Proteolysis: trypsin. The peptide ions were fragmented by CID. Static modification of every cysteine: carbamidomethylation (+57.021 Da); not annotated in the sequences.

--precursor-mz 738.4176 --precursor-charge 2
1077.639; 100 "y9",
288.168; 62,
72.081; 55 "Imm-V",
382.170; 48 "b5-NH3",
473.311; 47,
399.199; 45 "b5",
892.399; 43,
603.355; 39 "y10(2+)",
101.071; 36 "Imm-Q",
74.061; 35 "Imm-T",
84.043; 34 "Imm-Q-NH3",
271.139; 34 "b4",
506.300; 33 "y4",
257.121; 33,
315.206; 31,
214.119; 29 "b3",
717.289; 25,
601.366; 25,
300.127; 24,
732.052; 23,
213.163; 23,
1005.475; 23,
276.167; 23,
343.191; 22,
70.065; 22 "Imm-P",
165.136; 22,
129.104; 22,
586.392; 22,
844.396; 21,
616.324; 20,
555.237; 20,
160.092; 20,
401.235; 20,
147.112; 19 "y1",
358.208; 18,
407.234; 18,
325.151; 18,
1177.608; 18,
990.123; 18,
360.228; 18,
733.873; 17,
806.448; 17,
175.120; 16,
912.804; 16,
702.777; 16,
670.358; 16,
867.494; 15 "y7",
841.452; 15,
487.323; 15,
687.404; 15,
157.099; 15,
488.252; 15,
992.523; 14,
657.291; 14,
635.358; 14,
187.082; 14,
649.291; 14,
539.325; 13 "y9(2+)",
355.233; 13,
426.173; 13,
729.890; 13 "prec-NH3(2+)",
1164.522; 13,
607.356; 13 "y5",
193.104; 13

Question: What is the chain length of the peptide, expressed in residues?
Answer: Residues: 14.

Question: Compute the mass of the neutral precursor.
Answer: Neutral mass: 1474.821 Da; formula: (m/z − 1.00728) × 2.

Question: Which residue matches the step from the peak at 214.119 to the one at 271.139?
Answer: A gap of 57.020 fits glycine (G), residue mass 57.021.

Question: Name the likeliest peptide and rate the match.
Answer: {"GGVGQPLFLTPYVK": "99%"}
Probable second peptide in the scan: VLFLLGADGGCVTR, charge 2, m/z 739.40; its peaks: y1 175.12, y2 276.17, b3 360.23, b4 473.31, y9 892.40, y10 1005.48